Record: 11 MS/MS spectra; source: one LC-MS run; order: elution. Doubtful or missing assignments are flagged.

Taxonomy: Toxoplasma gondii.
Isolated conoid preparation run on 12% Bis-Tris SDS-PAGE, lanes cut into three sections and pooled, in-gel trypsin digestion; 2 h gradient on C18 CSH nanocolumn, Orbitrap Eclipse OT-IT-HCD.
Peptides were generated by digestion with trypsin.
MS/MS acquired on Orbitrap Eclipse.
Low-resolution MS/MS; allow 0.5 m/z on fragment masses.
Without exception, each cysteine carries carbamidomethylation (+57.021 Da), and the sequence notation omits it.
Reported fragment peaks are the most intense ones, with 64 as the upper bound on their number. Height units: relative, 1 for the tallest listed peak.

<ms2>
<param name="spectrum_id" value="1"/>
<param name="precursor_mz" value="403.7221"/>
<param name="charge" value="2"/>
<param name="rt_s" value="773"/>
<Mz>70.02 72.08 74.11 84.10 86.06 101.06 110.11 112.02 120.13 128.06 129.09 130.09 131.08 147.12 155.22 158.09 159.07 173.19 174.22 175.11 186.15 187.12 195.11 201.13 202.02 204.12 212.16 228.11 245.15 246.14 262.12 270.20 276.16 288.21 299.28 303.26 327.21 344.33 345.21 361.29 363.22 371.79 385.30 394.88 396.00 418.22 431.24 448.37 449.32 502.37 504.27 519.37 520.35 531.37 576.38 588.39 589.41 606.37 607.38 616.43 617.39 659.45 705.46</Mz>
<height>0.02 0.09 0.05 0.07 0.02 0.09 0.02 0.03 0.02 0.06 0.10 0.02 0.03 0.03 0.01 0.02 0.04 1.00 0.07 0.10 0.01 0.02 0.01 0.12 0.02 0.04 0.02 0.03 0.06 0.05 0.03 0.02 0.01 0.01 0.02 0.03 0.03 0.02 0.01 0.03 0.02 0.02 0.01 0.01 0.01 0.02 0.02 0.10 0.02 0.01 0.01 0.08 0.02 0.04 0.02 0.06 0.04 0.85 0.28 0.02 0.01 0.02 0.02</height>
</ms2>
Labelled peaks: immonium V (72.08), a1 (74.11), a2 (173.19), y1 (175.11), b2 (201.13), y2-NH3 (245.15), y2 (262.12), y3 (361.29), a5 (418.22), y4 (448.37), y4 isotope (449.32), y5 (519.37), y5 isotope (520.35), y6-H2O (588.39), y6 (606.37), y6 isotope (607.38)
Best candidate: TVSASVSR (prob. 98%)
Monoisotopic mass: 805.4294 Da; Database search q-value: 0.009; Organism: Toxoplasma gondii

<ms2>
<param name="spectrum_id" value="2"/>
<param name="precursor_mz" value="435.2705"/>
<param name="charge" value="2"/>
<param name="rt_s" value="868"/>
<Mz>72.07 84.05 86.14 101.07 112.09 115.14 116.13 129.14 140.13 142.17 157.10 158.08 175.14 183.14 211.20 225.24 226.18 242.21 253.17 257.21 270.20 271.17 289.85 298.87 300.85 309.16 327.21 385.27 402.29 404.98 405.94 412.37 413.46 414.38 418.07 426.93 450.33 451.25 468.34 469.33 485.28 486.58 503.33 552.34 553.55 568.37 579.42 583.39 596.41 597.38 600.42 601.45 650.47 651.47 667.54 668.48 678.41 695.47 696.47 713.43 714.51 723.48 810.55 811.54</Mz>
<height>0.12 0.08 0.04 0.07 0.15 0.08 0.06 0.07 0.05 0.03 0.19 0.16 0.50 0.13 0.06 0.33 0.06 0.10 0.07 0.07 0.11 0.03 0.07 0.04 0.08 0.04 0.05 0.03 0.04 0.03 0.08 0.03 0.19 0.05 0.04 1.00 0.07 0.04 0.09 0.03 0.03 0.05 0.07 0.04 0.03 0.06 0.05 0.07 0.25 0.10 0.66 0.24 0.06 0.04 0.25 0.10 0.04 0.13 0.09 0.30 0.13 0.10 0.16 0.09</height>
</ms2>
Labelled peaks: immonium V (72.07), immonium L/I (86.14), a1 (129.14), y1-H2O (157.10), y1 (175.14), a2 (242.21), b2-NH3 (253.17), y2-NH3 (257.21), b2 (270.20), y5++ (300.85), y3-NH3 (385.27), y3 (402.29), b4-H2O (450.33), b4 (468.34), b4 isotope (469.33), y4-H2O (485.28), y4 (503.33), a5 (568.37), b5-NH3 (579.42), y5-NH3 (583.39), b5 (596.41), b5 isotope (597.38), y5 (600.42), y5 isotope (601.45), b6-NH3 (678.41), b6 (695.47), y6 (713.43), y6 isotope (714.51)
Best candidate: RLPTQVR (prob. 95%)
Monoisotopic mass: 868.5243 Da; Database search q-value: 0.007; Organism: Toxoplasma gondii

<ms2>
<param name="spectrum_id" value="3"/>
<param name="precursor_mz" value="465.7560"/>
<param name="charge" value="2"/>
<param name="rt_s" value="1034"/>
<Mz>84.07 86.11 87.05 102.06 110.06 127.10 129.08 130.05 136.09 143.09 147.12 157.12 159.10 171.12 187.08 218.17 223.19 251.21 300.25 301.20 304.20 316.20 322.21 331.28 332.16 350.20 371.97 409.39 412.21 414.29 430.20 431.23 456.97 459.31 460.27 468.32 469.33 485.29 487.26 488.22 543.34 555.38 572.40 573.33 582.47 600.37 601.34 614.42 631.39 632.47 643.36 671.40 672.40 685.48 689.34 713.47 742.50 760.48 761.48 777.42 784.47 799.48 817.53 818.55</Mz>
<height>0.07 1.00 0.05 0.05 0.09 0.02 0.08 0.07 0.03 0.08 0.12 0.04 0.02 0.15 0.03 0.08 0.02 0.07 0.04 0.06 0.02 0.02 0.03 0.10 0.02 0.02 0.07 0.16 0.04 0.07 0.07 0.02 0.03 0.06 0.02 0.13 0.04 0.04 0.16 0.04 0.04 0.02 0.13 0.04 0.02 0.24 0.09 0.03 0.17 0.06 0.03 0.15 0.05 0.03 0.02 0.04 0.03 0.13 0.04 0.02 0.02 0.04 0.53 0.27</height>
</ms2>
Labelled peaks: immonium H (110.06), immonium Y (136.09), a2 (143.09), y1 (147.12), b2 (171.12), y2 (218.17), b3 (300.25), y5++ (316.20), y3 (331.28), y7++ (409.39), y4 (468.32), y4 isotope (469.33), b5 (600.37), b5 isotope (601.34), y5-NH3 (614.42), y5 (631.39), y5 isotope (632.47), b6 (713.47), y6-H2O (742.50), y6 (760.48), y6 isotope (761.48), b7 (784.47), y7-H2O (799.48), y7 (817.53), y7 isotope (818.55)
Best candidate: LGEYHLAK (prob. 98%)
Monoisotopic mass: 929.4971 Da; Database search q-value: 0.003; Organism: Toxoplasma gondii

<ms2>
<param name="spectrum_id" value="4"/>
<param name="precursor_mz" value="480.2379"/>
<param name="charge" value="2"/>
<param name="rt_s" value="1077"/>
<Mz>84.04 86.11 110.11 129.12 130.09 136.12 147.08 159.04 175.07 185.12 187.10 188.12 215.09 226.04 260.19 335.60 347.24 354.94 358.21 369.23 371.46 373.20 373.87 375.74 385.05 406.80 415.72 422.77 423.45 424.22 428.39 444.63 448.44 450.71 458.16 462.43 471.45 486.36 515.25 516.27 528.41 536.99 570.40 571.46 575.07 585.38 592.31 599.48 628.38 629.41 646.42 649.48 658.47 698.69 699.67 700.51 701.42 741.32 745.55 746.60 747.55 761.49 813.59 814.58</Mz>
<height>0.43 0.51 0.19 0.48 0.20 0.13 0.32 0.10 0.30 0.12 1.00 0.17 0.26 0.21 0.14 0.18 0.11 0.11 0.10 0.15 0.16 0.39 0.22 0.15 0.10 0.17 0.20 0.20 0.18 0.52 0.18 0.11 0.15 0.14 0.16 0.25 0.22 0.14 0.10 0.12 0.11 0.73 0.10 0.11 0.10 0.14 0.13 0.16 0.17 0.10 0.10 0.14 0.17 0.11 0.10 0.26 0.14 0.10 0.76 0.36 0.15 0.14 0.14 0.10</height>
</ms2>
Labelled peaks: no assignments
Best candidate: unassigned

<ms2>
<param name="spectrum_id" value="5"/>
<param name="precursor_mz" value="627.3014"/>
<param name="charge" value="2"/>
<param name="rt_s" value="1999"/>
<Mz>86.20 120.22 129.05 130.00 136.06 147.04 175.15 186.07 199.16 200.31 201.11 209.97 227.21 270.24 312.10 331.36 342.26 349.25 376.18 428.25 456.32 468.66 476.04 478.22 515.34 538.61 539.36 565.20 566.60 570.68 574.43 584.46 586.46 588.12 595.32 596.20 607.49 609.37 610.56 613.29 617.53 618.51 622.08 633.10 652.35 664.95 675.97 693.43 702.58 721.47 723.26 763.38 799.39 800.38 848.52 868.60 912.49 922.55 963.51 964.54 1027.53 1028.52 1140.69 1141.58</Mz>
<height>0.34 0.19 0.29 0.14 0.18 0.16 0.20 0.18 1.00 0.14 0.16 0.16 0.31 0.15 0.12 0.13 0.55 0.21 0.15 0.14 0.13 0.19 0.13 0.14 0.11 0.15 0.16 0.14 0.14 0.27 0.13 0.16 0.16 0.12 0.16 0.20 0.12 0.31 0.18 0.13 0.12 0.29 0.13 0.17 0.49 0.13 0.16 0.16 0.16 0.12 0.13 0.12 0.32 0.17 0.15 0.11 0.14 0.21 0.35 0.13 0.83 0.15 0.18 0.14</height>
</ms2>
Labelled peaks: a2 (199.16), b2 (227.21), b3 (342.26), y3 (349.25), y4 (478.22), y5 (565.20), a5 (574.43), b5-H2O (584.46), precursor-H2O++ (618.51), y6 (652.35), y7 (799.39), y7 isotope (800.38), y8 (912.49), y9 (1027.53), y9 isotope (1028.52), y10 (1140.69), y10 isotope (1141.58)
Best candidate: ILDIM[+15.9949]SSEKDS (prob. 98%)
Monoisotopic mass: 1252.5857 Da; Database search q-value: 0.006; Organism: Toxoplasma gondii

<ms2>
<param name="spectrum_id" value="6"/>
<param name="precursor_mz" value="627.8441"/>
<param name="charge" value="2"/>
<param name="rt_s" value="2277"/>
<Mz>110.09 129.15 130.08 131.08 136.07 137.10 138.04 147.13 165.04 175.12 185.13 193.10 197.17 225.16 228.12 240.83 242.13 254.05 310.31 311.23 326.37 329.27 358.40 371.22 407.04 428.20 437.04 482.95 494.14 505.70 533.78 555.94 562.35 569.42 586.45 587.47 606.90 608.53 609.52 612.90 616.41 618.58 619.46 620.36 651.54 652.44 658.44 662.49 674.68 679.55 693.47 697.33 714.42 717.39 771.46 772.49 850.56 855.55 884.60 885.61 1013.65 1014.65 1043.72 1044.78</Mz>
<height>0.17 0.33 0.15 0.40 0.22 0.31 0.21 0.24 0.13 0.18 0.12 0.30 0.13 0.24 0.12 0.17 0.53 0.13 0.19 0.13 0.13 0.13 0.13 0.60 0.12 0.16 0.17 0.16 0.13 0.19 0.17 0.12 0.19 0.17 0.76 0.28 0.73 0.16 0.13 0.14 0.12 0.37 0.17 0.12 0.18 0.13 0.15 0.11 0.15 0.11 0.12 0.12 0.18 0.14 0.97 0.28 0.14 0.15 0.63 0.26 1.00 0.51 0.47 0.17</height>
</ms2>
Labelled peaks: y1 (175.12), b2-NH3 (225.16), b2 (242.13), b3 (371.22), y5 (586.45), y5 isotope (587.47), precursor-H2O++ (618.58), b6-H2O (651.54), y6 (714.42), y7 (771.46), y7 isotope (772.49), y8 (884.60), y8 isotope (885.61), y9 (1013.65), y9 isotope (1014.65)
Best candidate: LQELGQPNLSR (prob. 98%)
Monoisotopic mass: 1253.6728 Da; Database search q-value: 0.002; Organism: Toxoplasma gondii

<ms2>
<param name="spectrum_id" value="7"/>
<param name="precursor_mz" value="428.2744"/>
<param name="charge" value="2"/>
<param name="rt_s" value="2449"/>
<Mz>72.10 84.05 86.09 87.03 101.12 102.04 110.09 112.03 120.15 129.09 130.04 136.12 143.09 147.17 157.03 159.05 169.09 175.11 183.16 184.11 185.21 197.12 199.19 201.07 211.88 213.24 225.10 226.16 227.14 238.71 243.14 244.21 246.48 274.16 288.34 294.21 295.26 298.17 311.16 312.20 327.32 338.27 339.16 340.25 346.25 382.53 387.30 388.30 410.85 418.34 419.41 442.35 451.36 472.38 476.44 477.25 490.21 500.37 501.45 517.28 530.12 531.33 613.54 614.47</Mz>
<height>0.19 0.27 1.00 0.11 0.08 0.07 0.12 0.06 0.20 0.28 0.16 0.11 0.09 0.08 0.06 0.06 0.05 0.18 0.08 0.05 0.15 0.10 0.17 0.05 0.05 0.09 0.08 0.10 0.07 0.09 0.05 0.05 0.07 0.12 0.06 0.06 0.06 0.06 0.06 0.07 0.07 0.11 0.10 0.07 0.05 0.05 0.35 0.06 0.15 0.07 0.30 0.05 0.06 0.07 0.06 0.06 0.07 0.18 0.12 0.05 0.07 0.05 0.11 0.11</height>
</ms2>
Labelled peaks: immonium V (72.10), immonium L/I (86.09), a1 (101.12), y1 (175.11), b2-H2O (225.10), b2-NH3 (226.16), b2 (243.14), y2 (274.16), b3-H2O (338.27), y3 (387.30), y3 isotope (388.30), precursor-H2O++ (419.41), b4-H2O (451.36), y4 (500.37), y5 (613.54)
Best candidate: QNLLIVR (prob. 90%)
Monoisotopic mass: 854.5338 Da; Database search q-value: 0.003; Organism: Toxoplasma gondii

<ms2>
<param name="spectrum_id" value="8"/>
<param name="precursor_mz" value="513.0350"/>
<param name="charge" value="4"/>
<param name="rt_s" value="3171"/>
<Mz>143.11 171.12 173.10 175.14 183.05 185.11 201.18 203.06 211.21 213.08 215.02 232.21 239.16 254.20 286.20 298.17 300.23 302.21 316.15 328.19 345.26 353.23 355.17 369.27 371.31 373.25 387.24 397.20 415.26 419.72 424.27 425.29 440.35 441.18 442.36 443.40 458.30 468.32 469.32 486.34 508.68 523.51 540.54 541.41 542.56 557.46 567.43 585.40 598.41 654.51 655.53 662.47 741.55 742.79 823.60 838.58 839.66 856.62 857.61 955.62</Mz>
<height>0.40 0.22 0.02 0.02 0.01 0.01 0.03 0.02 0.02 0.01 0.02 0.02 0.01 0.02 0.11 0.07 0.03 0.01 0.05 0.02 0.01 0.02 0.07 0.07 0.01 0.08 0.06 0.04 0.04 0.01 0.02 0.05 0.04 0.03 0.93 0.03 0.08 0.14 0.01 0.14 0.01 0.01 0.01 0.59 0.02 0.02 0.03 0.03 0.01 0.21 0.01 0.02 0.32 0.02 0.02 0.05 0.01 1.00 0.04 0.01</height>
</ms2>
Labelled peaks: no assignments
Best candidate: unassigned

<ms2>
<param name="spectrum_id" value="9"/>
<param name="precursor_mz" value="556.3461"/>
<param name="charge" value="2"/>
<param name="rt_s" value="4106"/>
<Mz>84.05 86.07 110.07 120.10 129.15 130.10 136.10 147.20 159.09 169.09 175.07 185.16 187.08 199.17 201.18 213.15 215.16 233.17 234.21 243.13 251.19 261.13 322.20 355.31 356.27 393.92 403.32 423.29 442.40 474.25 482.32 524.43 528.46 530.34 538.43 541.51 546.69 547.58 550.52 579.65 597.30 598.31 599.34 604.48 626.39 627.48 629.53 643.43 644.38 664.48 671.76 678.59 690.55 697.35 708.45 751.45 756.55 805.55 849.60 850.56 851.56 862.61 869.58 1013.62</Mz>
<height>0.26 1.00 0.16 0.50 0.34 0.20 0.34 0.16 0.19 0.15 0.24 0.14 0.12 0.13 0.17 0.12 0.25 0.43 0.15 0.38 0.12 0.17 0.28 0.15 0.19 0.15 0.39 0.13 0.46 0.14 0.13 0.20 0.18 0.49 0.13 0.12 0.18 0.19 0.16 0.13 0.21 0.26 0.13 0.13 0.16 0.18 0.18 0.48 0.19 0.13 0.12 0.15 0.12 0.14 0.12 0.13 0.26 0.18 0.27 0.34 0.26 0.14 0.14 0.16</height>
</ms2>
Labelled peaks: no assignments
Best candidate: none found

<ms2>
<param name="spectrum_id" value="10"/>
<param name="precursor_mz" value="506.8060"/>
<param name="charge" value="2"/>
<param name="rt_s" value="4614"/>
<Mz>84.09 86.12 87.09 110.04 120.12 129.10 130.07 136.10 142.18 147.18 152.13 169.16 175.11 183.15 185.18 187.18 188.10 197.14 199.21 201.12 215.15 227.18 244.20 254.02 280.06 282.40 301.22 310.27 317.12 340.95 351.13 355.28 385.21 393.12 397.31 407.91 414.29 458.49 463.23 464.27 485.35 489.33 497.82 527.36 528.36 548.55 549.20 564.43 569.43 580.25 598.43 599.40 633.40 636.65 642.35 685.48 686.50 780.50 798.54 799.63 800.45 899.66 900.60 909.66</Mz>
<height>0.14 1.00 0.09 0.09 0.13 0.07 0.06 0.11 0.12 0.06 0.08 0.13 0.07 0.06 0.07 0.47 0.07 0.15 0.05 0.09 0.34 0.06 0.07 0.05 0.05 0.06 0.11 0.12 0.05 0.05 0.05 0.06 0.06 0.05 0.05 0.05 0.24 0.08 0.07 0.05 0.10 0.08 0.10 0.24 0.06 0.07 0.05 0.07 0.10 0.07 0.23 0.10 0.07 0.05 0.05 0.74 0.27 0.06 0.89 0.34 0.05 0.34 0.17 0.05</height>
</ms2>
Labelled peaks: no assignments
Best candidate: no reliable match

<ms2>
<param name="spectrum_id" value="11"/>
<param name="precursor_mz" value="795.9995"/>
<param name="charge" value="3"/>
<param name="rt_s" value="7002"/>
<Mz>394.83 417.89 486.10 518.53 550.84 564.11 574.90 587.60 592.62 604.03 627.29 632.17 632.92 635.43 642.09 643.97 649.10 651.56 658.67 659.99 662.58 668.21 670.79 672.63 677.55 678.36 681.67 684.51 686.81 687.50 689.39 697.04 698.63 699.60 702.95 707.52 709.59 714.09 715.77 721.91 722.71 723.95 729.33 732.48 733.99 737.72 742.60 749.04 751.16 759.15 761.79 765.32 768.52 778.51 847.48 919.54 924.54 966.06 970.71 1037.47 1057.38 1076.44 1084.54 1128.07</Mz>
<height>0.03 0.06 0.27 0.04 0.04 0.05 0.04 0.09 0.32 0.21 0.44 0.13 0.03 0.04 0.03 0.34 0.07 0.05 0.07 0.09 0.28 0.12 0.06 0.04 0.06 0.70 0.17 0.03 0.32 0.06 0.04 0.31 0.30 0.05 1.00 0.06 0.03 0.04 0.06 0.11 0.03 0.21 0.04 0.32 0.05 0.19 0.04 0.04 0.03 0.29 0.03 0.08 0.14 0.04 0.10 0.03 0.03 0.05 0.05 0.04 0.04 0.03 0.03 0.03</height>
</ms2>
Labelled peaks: no assignments
Best candidate: none found